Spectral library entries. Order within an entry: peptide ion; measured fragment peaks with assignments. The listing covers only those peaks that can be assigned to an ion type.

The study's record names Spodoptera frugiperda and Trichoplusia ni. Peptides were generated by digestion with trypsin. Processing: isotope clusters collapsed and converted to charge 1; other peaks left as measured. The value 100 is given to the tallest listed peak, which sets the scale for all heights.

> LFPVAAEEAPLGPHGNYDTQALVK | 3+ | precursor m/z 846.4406
110.07,41% [imm H]|120.08,100% [imm F]|129.10,45% [y1-H2O]|130.09,24% [y1-NH3]|136.08,23% [imm Y]|147.11,46% [y1]|233.16,45% [a2]|246.18,25% [y2]
261.16,23% [b2]|268.17,58% [int. PVA]|330.13,17% [int. AEE]|339.20,18% [int. PVAA]|430.30,18% [y4]|468.25,12% [int. PVAAE]|700.36,13% [y13^2]|1342.68,12% [y12]
1399.70,14% [y13]|1609.83,94% [y15]|1680.87,26% [y16]|1809.92,13% [y17]|1938.96,15% [y18]|2009.99,23% [y19]|2081.03,43% [y20]
Confidence: 99%

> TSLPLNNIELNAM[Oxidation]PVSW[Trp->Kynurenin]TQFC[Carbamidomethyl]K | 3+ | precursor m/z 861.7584
120.08,8% [imm F]|129.10,7% [y1-H2O]|130.09,5% [y1-NH3]|133.04,3% [imm C(cam)]|147.11,10% [y1]|161.09,6% [a2]|169.13,33% [int. PV-CO]|171.08,8% [b2-H2O]
183.15,13% [int. LP-CO]|189.09,13% [b2]|197.13,14% [int. PV]|200.14,3% [int. LN-CO]|211.14,9% [int. LP]|215.14,3% [int. IE-CO]|219.08,4% [int. AM[Oxidation]]|228.13,13% [int. LN]
229.09,7% [int. NN]|243.13,4% [int. IE]|278.11,3% [int. SW[Trp->Kynurenin]]|284.16,30% [b3-H2O]|299.17,5% [int. LNA]|307.14,19% [y2]|308.11,3% [int. FC[Carbamidomethyl]]|325.19,11% [int. PLN]
333.12,4% [int. NAM[Oxidation]]|339.17,4% [int. NIE-H2O]|342.18,5% [int. LNN]|357.18,5% [int. NIE]|377.18,4% [int. VSW[Trp->Kynurenin]]|439.23,14% [int. PLNN]|454.21,17% [y3]|474.23,5% [int. PVSW[Trp->Kynurenin]]
552.31,18% [int. PLNNI]|565.25,6% [y4-NH3]|582.27,7% [y4]|681.35,10% [int. PLNNIE]|683.32,21% [y5]|703.34,4% [int. PVSW[Trp->Kynurenin]TQ]|723.37,4% [b7-NH3]|740.39,4% [b7]
856.37,3% [y6-NH3]|873.40,10% [y6]|960.42,54% [y7]|965.50,4% [b9-NH3]|982.51,7% [b9]|1059.49,6% [y8]|1156.55,100% [y9]|1239.59,4% [y10-CH4SO]
Confidence: 90%

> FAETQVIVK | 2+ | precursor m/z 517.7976
120.08,100% [imm F]|129.10,16% [y1-H2O]|130.09,11% [y1-NH3]|147.11,18% [y1]|191.12,26% [a2]|219.11,10% [b2]|246.18,5% [y2]|329.18,5% [int. TQV]
341.15,8% [int. ETQ-H2O]|359.16,5% [int. ETQ]|359.26,5% [y3]|458.22,5% [int. ETQV]|687.44,5% [y6]|816.49,6% [y7]|870.47,4% [b8-H2O]|887.52,5% [y8]
Confidence: 99%

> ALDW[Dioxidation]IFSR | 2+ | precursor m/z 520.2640
112.09,2% [imm R-NH3]|120.08,3% [imm F]|157.13,100% [a2]|158.09,5% [y1-NH3]|175.12,25% [y1]|185.13,25% [b2]|201.12,3% [int. LD-CO]|229.12,4% [int. LD]
235.11,2% [int. FS]|245.12,5% [y2-NH3]|262.15,12% [y2]|300.15,4% [b3]|334.10,18% [int. DW[Dioxidation]]|392.19,7% [y3-NH3]|409.22,27% [y3]|419.19,2% [y6-H2O^2]
447.19,12% [int. LDW[Dioxidation]]|518.23,2% [b4]|522.30,18% [y4]|723.35,21% [y5-NH3]|740.37,24% [y5]|837.38,6% [y6-H2O]|855.40,84% [y6]|968.48,4% [y7]
Confidence: 90%